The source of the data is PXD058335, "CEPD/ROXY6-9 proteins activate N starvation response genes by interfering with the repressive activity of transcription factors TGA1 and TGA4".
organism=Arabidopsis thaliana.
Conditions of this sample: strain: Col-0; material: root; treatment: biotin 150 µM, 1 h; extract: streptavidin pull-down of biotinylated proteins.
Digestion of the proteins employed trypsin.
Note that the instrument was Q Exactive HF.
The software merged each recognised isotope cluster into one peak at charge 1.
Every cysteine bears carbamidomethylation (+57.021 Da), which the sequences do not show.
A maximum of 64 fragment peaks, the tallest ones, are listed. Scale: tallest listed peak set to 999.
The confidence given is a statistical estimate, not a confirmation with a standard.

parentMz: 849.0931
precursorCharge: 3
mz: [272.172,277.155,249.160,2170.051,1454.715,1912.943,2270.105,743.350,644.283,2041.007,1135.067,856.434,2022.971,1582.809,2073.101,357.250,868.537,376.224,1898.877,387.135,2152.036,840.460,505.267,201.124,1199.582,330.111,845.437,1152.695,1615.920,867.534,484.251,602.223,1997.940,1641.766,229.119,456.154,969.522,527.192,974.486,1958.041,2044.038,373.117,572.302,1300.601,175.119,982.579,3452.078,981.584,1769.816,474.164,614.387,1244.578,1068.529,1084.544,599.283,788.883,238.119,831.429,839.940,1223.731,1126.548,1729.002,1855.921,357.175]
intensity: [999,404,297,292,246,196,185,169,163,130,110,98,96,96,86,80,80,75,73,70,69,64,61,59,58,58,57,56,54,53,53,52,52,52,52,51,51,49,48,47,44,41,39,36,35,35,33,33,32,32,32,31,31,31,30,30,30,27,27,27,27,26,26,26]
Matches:
* YLVEQGCIKPLCDLLVCPDPR [firm]
Molecular formula: C111H181N29O33S3
Theoretical neutral mass: 2544.2539 Da
Mass error: +1.4 ppm
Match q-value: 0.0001
Protein: Importin subunit alpha-1 (IMPA1, Q96321)
Position in protein: 407-427
Interpreted peaks: 175.12 = y1; 201.12 = internal VE-CO; 229.12 = internal VE; 249.16 = a2; 272.17 = y2; 277.16 = b2; 357.18 = internal VEQ; 373.12 = internal CPD; 376.22 = b3; 484.25 = y4; 505.27 = b4; 599.28 = internal PLCDL; 644.28 = y5; 743.35 = y6; 788.88 = b13++; 839.94 = y14-NH3++; 856.43 = y7; 969.52 = y8; 1084.54 = y9; 1126.55 = y19-NH3++; 1135.07 = y19++; 1244.58 = y10; 1454.72 = y12; 1582.81 = y13; 1855.92 = y15; 1912.94 = y16; 2041.01 = y17; 2152.04 = y18-H2O; 2170.05 = y18